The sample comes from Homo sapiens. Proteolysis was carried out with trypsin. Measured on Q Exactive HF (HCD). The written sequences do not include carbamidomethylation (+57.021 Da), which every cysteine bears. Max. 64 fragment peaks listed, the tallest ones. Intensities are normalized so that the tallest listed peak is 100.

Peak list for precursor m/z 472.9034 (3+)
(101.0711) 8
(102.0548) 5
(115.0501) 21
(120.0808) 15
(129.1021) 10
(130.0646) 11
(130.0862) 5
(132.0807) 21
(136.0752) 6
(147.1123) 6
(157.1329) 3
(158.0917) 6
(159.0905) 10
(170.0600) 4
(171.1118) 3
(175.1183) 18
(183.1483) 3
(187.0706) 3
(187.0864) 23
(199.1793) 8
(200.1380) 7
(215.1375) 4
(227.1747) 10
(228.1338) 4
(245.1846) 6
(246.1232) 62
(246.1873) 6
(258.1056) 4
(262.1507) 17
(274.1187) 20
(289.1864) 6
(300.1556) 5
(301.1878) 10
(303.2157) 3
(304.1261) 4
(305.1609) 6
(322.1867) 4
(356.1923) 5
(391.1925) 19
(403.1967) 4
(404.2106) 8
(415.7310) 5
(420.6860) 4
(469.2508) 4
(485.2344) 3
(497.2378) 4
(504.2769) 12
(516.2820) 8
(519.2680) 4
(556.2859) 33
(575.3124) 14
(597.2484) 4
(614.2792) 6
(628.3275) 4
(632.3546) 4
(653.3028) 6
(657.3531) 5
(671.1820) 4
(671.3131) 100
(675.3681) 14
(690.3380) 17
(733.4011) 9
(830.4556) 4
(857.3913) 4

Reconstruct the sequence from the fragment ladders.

The neutral mass calculated from the precursor m/z 472.9034 and charge 3+ is 1415.688 Da.

y series, read from the C-terminus, starting from water plus a proton (19.018):
y1 175.1183: +156.1005 = R
y2 262.1507: +87.0324 = S
y3 391.1925: +129.0418 = E
y4 504.2769: +113.0844 = L/I
y5 575.3124: +71.0355 = A
y6 690.3380: +115.0256 = D
From the end of the y ladder to the whole peptide (MH+): 726.36 = a gap (residues unknown)

b series read N-terminus first; origin at a proton (1.007):
b2 228.1338: +227.1265 = tentatively A + R, or L/I + N, or Q + V, order unknown
b3 356.1923: +128.0585 = Q
b4 485.2344: +129.0421 = E
b5 614.2792: +129.0448 = E

The complement of y 690.3380 lies 113.09 from b 614.2792: L/I

Result: [227.1265]QEELDALESR, incomplete where a mass is shown. Each L may be isoleucine.

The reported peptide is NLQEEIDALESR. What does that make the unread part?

227.1265 Da is NL, whose residues add up to 227.127.
Whole peptide: calculated 1415.689 Da, measured 1415.688.

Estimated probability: 0.99
Peak labels: 101.0711 immonium Q, 102.0548 immonium E, 158.0917 y1-NH3+, 175.1183 y1+, 200.1380 a2+, 228.1338 b2+, 262.1507 y2+, 356.1923 b3+, 391.1925 y3+, 485.2344 b4+, 504.2769 y4+, 575.3124 y5+, 597.2484 b5-NH3+, 614.2792 b5+, 690.3380 y6+